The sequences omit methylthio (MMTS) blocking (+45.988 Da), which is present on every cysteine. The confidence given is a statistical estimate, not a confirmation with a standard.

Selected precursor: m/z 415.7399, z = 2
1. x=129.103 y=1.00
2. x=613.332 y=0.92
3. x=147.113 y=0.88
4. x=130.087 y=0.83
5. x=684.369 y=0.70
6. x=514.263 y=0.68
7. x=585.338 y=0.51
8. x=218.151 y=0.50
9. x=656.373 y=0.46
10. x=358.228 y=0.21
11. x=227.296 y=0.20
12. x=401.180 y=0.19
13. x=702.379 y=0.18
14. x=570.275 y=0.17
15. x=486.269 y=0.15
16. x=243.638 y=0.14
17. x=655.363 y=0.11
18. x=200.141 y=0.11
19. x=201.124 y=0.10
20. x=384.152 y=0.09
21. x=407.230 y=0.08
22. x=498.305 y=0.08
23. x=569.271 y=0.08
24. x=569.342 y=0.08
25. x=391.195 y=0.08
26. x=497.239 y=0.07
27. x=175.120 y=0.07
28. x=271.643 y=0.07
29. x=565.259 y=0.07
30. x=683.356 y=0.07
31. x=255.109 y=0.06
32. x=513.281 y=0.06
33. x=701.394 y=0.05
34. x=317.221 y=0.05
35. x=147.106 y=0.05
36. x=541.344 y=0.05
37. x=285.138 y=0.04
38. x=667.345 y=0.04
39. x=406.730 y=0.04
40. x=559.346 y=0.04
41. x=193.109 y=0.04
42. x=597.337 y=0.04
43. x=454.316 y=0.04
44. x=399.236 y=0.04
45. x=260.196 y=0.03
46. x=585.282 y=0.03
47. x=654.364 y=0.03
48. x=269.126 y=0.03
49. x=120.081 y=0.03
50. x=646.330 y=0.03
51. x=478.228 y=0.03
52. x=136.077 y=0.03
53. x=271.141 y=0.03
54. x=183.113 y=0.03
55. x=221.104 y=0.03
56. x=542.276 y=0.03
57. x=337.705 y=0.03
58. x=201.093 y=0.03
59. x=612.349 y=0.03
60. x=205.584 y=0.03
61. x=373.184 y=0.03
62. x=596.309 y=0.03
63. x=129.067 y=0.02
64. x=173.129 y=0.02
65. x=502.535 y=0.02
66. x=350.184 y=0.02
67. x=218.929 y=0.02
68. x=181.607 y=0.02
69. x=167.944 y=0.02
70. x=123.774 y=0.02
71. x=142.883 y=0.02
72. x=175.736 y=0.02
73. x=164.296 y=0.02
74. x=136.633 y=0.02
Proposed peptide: DREIVAK
Probability correct: 0.99
PTMs: none; Theoretical neutral mass: 829.4658 Da; Error: -0.6 ppm; Matched intensity: 76%; Bonds covered: 6 of 6; Source protein: Glycerol-3-phosphate acyltransferase 9 (GPAT9, Q8GWG0); Residues: 220-226; Species: Arabidopsis thaliana; Neutral mass: 829.465 Da; Order not fixed by the main ion series: none
Identified fragments: y1 +K = 147.113, y2 +A = 218.151, y3 +V = 317.221, y5 +EI = 559.346, y6^2 +R = 358.228, b3 +DRE = 401.180, b4 +I = 514.263, b5 +V = 613.332, b6 +A = 684.369, y1-H2O = 129.103, y1-NH3 = 130.087, y2-H2O = 200.141, y2-NH3 = 201.124, b2-NH3 = 255.109, b3-NH3 = 384.152, b4-NH3 = 497.239, b5-NH3 = 596.309, b6-NH3 = 667.345, a3 = 373.184, a4 = 486.269, a5 = 585.338, a6 = 656.373, prec-NH3^2 = 407.230, REI internal = 399.236, REIV internal = 498.305

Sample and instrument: The analysed material came from Arabidopsis thaliana. Enzyme: trypsin. Fragmentation: HCD; instrument: Orbitrap Exploris 480.